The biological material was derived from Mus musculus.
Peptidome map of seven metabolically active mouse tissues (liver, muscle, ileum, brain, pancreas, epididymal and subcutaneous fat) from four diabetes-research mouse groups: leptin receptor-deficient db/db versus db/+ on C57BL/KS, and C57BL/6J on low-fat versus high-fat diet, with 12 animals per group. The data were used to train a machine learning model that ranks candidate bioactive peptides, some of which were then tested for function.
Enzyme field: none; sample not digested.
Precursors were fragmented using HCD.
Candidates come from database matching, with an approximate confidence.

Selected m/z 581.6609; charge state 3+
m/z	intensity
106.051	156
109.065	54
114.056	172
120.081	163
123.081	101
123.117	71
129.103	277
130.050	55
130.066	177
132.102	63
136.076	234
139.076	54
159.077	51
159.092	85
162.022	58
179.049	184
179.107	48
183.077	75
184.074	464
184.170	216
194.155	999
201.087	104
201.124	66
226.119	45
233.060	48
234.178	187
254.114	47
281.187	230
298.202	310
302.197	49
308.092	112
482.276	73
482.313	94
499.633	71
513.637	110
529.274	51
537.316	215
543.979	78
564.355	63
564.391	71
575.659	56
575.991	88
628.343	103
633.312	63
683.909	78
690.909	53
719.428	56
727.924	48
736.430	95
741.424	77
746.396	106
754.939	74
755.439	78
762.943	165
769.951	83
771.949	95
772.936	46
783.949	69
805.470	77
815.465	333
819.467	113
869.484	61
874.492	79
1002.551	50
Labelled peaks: 106.051 y1 +S, 633.312 y5, 746.396 y6 +L, 874.492 y7 +K, 1002.551 y8 +Q, 736.430 y12++, 771.949 y13++ +A, 815.465 y14++ +S, 543.979 y14+++, 114.056 b1 +(ac)-A, 201.087 b2 +S, 529.274 b5 +ATR, 628.343 b6 +V, 741.424 b7 +I, 869.484 b8 +Q, 690.909 b12++, 783.949 b13++ +W, 819.467 b14++ +A, 159.077 y2-H2O, 727.924 y12-NH3++, 762.943 y13-H2O++, 183.077 b2-H2O, 254.114 b3-H2O, 575.659 parent-H2O+++, 575.991 parent-NH3+++, 159.092 immonium W
ID: (ac)-ASATRVIQKLRNWAS
Certainty: secure
Alternatives: none
Elemental formula: C76H127N25O22; Matched intensity: 31%; Backbone bonds with an ion: 12 of 14